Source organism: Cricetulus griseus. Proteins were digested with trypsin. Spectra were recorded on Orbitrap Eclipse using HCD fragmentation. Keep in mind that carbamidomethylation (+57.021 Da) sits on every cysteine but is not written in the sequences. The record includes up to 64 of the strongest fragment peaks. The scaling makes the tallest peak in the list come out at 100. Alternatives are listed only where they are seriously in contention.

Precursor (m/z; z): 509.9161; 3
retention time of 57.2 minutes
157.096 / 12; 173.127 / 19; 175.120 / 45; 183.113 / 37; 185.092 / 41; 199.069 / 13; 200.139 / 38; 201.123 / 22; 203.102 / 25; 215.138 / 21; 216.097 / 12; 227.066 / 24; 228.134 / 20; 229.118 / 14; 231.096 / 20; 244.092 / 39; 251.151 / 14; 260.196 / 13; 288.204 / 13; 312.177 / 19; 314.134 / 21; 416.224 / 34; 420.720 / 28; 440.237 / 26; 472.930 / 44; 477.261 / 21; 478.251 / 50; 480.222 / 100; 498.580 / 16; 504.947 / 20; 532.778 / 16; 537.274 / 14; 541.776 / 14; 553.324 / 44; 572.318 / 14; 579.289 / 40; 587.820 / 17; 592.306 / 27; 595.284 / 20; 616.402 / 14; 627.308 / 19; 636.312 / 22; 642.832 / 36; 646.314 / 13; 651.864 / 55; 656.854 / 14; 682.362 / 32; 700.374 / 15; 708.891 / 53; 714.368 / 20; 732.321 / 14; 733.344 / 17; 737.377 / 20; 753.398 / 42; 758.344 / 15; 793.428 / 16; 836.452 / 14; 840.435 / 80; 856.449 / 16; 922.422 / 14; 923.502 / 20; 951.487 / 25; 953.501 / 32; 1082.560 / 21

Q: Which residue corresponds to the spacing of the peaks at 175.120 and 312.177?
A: The difference is 137.057, which corresponds to histidine (H), residue mass 137.059.

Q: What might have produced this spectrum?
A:
1. DQTTELSAELQHR: confident

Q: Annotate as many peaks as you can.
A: 840.44: y7; 175.12: y1; 553.32: y4; 753.40: y6; 244.09: b2; 642.83: y11^2; 953.50: y8; 682.36: y5; 420.72: y7^2; 592.31: y10^2; 440.24: y3; 227.07: b2-NH3; 1082.56: y9; 477.26: y8^2; 312.18: y2; 532.78: y9-H2O^2; 541.78: y9^2; 216.10: a2

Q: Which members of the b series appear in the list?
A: b2.

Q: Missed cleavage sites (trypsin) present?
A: None present.

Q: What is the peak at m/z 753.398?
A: At m/z 753.398: y6, corresponding to the last 6 residues (AELQHR), charge 1+.